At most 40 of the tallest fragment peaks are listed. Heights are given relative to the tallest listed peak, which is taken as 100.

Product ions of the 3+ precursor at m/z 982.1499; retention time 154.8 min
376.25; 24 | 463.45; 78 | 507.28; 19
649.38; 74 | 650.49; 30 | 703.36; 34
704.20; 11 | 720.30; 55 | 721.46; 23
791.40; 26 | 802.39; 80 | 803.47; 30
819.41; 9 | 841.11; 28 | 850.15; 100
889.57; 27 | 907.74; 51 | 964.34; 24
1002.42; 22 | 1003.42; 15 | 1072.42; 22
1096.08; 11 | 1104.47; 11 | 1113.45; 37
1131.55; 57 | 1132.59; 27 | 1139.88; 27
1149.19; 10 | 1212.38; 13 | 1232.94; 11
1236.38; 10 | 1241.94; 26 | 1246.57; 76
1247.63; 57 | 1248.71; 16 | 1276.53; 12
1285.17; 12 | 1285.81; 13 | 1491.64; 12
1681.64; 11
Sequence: [TMT6plex]-NYPVVSIEDPFDQDDW[Trp->Kynurenin]AAWSK[TMT6plex]
Certainty: 0.85
Next best: other [0.15]
Formula: C129[13C]8H196N28[15N]2O42
Bonds covered: 12 of 20
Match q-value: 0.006
Taxon: Mus musculus
Precursor neutral mass: 2943.428 Da
Residues the ladder does not order: N1-Y2, P3-V4, P10-W16
Fragment assignments:
376.25; 24 <y1> | 463.45; 78 <y2> | 507.28; 19 <b2>
649.38; 74 <y3> | 650.49; 30 <y3 M+1> | 703.36; 34 <b4>
704.20; 11 <b4 M+1> | 720.30; 55 <y4> | 721.46; 23 <y4 M+1>
791.40; 26 <y5> | 802.39; 80 <b5> | 803.47; 30 <unknown>
819.41; 9 <unknown> | 841.11; 28 <unknown> | 850.15; 100 <y12²⁺>
889.57; 27 <b6> | 907.74; 51 <y13²⁺> | 964.34; 24 <unknown>
1002.42; 22 <b7> | 1003.42; 15 <b7 M+1> | 1072.42; 22 <y16²⁺>
1096.08; 11 <unknown> | 1104.47; 11 <b17-H2O²⁺ or b17-NH3²⁺> | 1113.45; 37 <b17²⁺>
1131.55; 57 <b8> | 1132.59; 27 <b8 M+1> | 1139.88; 27 <unknown>
1149.19; 10 <unknown> | 1212.38; 13 <unknown> | 1232.94; 11 <unknown>
1236.38; 10 <unknown> | 1241.94; 26 <b19²⁺> | 1246.57; 76 <b9>
1247.63; 57 <b9 M+1> | 1248.71; 16 <unknown> | 1276.53; 12 <b20-H2O²⁺ or b20-NH3²⁺>
1285.17; 12 <b20²⁺> | 1285.81; 13 <unknown> | 1491.64; 12 <unknown>
1681.64; 11 <unknown>

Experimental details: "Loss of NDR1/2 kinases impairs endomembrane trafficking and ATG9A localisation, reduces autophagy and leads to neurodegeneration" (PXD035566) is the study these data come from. The sample is from Mus musculus. Experimental condition: strain: C57BL/6J background; material: hippocampus; time: postnatal day 20; extract: total proteome (phospho-enrichment flow-through), high-pH reversed-phase fraction; tmt mix: 5 control and 5 Ndr1/2 double knockout hippocampi; fraction: high-pH fraction 4. Digestion was done with trypsin. The instrument was Orbitrap Eclipse, and the fragmentation method was CID. Fragment tolerance: 0.5 m/z.